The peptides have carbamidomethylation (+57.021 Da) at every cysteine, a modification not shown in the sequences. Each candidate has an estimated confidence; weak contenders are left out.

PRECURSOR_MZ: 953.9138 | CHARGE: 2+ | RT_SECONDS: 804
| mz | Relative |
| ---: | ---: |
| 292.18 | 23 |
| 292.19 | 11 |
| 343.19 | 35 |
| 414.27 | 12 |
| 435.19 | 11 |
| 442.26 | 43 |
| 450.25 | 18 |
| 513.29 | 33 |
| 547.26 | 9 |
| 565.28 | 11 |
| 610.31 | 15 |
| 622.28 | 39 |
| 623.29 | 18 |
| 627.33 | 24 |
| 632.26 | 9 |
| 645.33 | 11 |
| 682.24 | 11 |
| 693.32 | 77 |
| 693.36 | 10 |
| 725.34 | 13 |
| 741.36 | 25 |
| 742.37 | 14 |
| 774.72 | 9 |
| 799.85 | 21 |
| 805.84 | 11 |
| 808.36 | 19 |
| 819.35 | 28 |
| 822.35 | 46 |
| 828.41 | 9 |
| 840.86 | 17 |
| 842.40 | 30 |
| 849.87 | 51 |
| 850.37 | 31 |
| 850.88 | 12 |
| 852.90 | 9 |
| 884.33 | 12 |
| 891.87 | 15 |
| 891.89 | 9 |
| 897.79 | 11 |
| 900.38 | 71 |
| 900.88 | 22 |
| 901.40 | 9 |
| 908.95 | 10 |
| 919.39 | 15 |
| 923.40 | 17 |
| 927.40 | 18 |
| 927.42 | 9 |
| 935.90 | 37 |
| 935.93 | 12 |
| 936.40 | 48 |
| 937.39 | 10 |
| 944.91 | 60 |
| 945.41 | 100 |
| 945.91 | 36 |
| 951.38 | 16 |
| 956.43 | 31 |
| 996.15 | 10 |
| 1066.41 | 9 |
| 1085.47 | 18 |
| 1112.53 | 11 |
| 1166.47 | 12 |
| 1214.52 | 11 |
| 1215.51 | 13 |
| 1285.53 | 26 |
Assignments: y3 292.18, b3 343.19, a4 414.27, b4 442.26, y5 450.25, b5 513.29, y6-H2O 547.26, y6 565.28, b6-NH3 610.31, y7 622.28, y7 iso1 623.29, b6 627.33, y8 693.32, b7 741.36, b7 iso1 742.37, y9 822.35, b8 842.40, precursor-H2O^2 944.91, y10 951.38, b9 956.43, b10 1085.47, y12 1166.47, b11 1214.52, b12 1285.53
Putative IDs: {"VQDVANNTNEEAGDGTTTA": "99%"}
PTMs: none
Calculated monoisotopic mass: 1905.8188 Da
Intensity explained: 45%
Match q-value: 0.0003
Organism: Homo sapiens
Peptide ends: one end was not made by the enzyme

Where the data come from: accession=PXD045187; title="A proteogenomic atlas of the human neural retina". Sample: Homo sapiens. Proteogenomic atlas of the healthy human neural retina, combining long-read RNA sequencing, whole-genome sequencing and shotgun proteomics to find novel transcript and protein isoforms. Neural retina from three donors without visual impairment was digested with several proteases to maximise coverage and searched against a custom database of predicted novel open reading frames. Recorded for this sample: material: neural retina; clinical group: healthy (no visual impairment). Enzymatic digestion was performed using chymotrypsin. Data acquired on timsTOF Pro 2. Fragment m/z values are accurate only to about 0.5.